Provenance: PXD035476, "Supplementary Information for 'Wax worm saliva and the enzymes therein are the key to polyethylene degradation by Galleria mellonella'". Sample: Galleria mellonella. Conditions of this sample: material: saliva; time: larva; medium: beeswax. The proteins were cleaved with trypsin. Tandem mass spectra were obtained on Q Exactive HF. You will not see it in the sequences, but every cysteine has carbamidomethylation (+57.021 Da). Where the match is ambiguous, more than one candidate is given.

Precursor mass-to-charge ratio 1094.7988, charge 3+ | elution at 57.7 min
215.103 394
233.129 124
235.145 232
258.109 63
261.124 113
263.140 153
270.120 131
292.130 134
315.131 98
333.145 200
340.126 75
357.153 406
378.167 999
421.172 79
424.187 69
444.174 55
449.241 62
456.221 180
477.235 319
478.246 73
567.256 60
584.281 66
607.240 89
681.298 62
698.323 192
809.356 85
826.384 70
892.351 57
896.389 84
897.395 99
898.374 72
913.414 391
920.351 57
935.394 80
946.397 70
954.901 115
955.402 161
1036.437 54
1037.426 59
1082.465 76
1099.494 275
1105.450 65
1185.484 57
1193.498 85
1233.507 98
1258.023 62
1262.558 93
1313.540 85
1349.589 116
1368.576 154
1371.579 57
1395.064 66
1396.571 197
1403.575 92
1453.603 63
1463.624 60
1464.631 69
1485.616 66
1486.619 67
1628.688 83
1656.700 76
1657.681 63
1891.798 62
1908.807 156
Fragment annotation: 215.103: b2 | 233.129: internal YP-CO | 235.145: internal VY-CO | 258.109: internal QE | 261.124: internal YP | 263.140: internal VY | 270.120: y2 | 292.130: internal YQ | 315.131: internal QEG | 340.126: y3-NH3 | 357.153: y3 | 378.167: b3 | 421.172: internal YQE | 424.187: internal YPY | 449.241: a4 | 456.221: y4 | 477.235: b4 | 567.256: y5-NH3 | 584.281: y5 | 681.298: y6-NH3 | 698.323: y6 | 809.356: y7-NH3 | 826.384: y7 | 896.389: y8-NH3 | 897.395: b7 | 913.414: y8 | 935.394: y15-NH3 2+ | 1082.465: y9-NH3 | 1099.494: y9 | 1105.450: b9 | 1193.498: y19 2+ | 1233.507: b10 | 1258.023: y20 2+ | 1262.558: y10 | 1313.540: y21-NH3 2+ | 1349.589: y11 | 1368.576: a11 | 1395.064: y22-NH3 2+ | 1396.571: b11 | 1403.575: y22 2+ | 1463.624: y12 | 1464.631: y12 iso1 | 1628.688: a13 | 1656.700: b13
Candidate sequences: {"DVYVYQEGEQYPYYNSYWSQNQVSNH + a sodium ion in place of a proton (+21.982 Da) (site open)": "90%"}
Precursor neutral mass: 3281.375 Da